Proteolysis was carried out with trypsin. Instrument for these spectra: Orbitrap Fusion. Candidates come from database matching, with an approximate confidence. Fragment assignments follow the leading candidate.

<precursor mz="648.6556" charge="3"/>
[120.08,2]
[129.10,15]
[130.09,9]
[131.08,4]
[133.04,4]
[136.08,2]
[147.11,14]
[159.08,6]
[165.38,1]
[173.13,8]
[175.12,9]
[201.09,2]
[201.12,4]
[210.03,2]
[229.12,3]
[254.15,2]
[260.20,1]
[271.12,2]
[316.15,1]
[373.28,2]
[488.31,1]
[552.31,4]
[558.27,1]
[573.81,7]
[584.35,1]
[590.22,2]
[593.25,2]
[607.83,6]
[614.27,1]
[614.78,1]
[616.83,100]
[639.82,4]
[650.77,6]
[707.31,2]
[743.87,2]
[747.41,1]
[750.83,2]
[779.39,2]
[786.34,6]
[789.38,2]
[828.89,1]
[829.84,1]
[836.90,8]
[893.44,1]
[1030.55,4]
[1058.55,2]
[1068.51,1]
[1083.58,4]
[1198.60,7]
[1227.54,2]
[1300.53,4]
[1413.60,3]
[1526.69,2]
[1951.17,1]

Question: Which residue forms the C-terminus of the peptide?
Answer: It is lysine (K).

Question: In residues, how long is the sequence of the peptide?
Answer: It contains 16 residues.

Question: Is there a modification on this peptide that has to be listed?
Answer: Yes, the following: carbamidomethylation on C6.

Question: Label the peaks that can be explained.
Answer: 147.11 = y1 | 260.20 = y2 | 373.28 = y3 | 488.31 = y4 | 1083.58 = y8 | 1198.60 = y9 | 743.87 = y11²⁺ | 779.39 = y12²⁺ | 836.90 = y13²⁺ | 558.27 = y13³⁺ | 893.44 = y14²⁺ | 159.08 = b2 | 786.34 = b13²⁺ | 129.10 = y1-H2O | 130.09 = y1-NH3 | 254.15 = b3-H2O | 131.08 = a2 | 316.15 = SID internal | 120.08 = imm F | 133.04 = imm C(cam) | 136.08 = imm Y

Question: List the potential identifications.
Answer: ASIDAC(+57.02)KDYFREDLIK
Confidence in the match: 99%
Lower-ranked matches: nothing close